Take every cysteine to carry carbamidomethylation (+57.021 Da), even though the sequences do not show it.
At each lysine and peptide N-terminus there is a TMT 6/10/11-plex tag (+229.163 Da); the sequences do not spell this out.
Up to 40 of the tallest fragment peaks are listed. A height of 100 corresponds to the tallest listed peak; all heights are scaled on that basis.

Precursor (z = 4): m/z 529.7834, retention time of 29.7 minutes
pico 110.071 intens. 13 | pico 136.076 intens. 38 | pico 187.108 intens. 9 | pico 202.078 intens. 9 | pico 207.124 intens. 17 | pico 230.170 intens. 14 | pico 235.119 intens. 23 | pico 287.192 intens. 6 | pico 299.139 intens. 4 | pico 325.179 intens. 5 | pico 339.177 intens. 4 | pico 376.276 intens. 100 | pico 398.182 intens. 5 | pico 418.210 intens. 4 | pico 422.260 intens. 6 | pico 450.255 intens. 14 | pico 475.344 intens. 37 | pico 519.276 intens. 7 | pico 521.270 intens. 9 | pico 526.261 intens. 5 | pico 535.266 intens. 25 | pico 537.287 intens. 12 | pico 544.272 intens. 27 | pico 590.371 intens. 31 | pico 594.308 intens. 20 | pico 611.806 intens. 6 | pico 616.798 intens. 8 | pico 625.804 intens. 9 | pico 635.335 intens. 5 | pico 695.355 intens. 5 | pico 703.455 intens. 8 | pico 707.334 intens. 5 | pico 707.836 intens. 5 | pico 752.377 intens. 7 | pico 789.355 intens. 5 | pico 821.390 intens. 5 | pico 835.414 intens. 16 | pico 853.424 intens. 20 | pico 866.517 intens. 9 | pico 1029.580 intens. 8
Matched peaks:
y1	376.28
y2	475.34
y3	590.37
y4	703.46
y5	866.52
y6	1029.58
b1	287.19
b2	450.26
b3	537.29
b4	594.31
b5	695.36
b6	752.38
b7	853.42
b9++	544.27
b10++	625.80
b11++	707.33
b13++	821.39
b3-H2O	519.28
b7-H2O	835.41
b9-H2O++	535.27
b10-H2O++	616.80
a2	422.26
internal-PH-CO	207.12
internal-PH	235.12
internal-PHY	398.18
internal-PHYYLD	789.36
H immonium	110.07
Y immonium	136.08
tag ion	230.17
b11++ isotope	707.84
Candidate: GYSGTGTPHYYLDVK (99%)
Modified residues: only the fixed ones | Chemical formula: C92[13C]8H148N20[15N]2O28 | Monoisotopic mass: 2115.1043 Da | Error: +0.1 ppm | Cleavages seen: 13 of 14 | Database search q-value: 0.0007 | Stretches of unproven order: P8-H9

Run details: Species sampled: Chryseobacterium sp. P567. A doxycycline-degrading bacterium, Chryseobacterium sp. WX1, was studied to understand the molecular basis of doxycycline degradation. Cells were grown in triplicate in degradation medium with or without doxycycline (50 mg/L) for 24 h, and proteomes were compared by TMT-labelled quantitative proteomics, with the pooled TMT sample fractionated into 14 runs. The sample: strain: WX1; material: cells; time: 24 h; medium: doxycycline degradation medium. The peptides come from proteins digested with trypsin. Note that the data were acquired on Orbitrap Exploris 480 with HCD fragmentation.